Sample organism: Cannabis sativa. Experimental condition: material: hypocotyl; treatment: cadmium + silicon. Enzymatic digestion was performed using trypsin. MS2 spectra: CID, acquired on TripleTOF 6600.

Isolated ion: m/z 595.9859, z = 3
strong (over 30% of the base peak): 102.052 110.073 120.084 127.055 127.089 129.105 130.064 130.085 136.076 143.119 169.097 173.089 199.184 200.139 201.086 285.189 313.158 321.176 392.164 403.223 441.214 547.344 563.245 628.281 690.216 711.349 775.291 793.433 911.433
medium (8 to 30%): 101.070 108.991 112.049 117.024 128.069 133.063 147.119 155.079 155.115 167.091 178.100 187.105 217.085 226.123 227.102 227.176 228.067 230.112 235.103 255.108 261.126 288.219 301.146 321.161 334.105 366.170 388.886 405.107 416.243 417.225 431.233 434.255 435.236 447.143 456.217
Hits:
- AEYLRYDLNTIISSK - 0.90
Calculated monoisotopic mass: 1784.9309 Da | Mass error: +2.8 ppm | Bond coverage: 5 of 14
Assignments:
130.085  y1-NH3
136.076  imm(Y)
201.086  b2
321.176  y3
416.243  y4-H2O
434.255  y4
456.217  b7(2+)
547.344  y5
793.433  y13(2+)
911.433  b7